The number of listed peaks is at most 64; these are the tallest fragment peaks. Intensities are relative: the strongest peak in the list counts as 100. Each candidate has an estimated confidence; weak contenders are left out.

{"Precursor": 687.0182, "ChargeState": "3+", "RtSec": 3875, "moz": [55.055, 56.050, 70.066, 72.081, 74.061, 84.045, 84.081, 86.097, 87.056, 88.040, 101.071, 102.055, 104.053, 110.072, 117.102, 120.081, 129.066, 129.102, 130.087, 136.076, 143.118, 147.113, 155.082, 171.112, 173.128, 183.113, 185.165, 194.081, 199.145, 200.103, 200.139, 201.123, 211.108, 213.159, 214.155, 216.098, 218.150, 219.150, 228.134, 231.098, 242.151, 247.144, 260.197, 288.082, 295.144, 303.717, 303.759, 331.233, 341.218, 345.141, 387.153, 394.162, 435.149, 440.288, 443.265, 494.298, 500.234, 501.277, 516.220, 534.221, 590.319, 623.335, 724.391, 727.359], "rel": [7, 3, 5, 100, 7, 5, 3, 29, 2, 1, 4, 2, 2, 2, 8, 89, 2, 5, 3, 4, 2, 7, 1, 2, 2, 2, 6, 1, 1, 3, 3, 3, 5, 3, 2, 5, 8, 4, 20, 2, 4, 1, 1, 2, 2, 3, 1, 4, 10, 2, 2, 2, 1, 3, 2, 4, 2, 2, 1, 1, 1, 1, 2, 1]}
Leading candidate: VQLVGDDFFVTNTEYLAK (very strong)
Modifications: none
Molecular formula: C95H143N21O30
Calculated mass: 2058.0310 Da
Error: +0.9 ppm
Bonds covered: 10 of 17
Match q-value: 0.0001
Protein's organism: Fructobacillus tropaeoli
Precursor neutral mass: 2058.033 Da
Fragment matches: 72.081 [imm. V]; 74.061 [y1^2]; 84.045 [imm. E-H2O]; 84.081 [imm. K-NH3]; 86.097 [imm. L/I]; 87.056 [imm. N]; 88.040 [imm. D]; 101.071 [imm. Q]; 102.055 [imm. E]; 120.081 [imm. F]; 129.102 [y1-H2O]; 130.087 [y1-NH3]; 136.076 [imm. Y]; 147.113 [y1]; 185.165 [internal LV-CO]; 200.139 [a2]; 201.123 [y2-NH3]; 211.108 [b2-NH3]; 213.159 [internal LV]; 214.155 [internal QL-CO]; 216.098 [internal TN]; 218.150 [y2]; 219.150 [internal FV-CO]; 228.134 [b2]; 231.098 [internal TE]; 242.151 [internal QL]; 247.144 [internal FV]; 288.082 [internal GDD]; 295.144 [internal FF]; 331.233 [y3]; 341.218 [b3]; 345.141 [internal NTE]; 387.153 [internal VGDD]; 394.162 [internal TEY]; 435.149 [internal GDDF]; 440.288 [b4]; 494.298 [y4]; 623.335 [y5]; 724.391 [y6]; 727.359 [b7]

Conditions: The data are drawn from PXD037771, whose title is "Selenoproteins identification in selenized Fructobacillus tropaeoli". Sample source (organism): Fructobacillus tropaeoli. The sample: strain: CRL 2034; material: cell-free extract; medium: MRSf; time: 24 h growth; extract: size-exclusion chromatography selenium peak fraction, trypsin digest. Protease: trypsin. Tandem mass spectra were obtained on Q Exactive HF by means of HCD fragmentation.